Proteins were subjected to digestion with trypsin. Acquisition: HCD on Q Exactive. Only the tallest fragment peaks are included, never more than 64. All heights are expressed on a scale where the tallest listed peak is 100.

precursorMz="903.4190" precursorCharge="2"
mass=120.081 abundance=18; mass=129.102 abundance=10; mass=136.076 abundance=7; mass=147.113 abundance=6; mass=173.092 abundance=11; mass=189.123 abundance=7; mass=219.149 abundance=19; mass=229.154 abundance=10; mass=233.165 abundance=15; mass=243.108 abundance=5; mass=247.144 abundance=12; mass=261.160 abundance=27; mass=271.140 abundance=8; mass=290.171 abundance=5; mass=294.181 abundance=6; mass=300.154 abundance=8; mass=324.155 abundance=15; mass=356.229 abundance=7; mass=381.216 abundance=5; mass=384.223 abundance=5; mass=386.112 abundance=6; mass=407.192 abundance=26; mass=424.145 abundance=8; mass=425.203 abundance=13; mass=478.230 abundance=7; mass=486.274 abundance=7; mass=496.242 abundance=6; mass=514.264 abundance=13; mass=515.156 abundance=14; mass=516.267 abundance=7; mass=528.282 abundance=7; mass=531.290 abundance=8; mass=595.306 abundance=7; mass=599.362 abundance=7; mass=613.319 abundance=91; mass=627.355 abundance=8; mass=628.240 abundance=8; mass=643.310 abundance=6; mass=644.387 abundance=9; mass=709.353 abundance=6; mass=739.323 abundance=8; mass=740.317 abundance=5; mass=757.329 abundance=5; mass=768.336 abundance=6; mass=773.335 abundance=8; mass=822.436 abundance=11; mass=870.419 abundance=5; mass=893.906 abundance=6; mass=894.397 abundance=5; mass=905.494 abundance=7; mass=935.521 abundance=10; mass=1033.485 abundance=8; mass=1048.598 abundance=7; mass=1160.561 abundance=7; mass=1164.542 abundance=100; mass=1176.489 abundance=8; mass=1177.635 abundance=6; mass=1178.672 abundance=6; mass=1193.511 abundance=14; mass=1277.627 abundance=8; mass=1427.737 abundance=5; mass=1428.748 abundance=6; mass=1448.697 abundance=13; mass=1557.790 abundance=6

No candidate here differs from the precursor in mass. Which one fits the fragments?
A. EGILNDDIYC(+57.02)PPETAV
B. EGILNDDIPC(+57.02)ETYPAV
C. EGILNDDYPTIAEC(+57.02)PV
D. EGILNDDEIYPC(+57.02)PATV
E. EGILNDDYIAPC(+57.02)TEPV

A
The b and y ions that match come to 9 for A, 5 for B, 3 for C, 4 for D and 5 for E.

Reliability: 0.99
Fragment matches:
613.32,y6
324.16,internal-PPE
1193.51,b10
425.20,internal-PPET
173.09,internal-TA
1176.49,b10-NH3
739.32,b7-H2O
300.15,b3
1033.49,b9
136.08,imm. Y
595.31,y6-H2O
189.12,y2
516.27,y5
496.24,internal-PPETA
757.33,b7
870.42,b8
740.32,b7-NH3
290.17,y3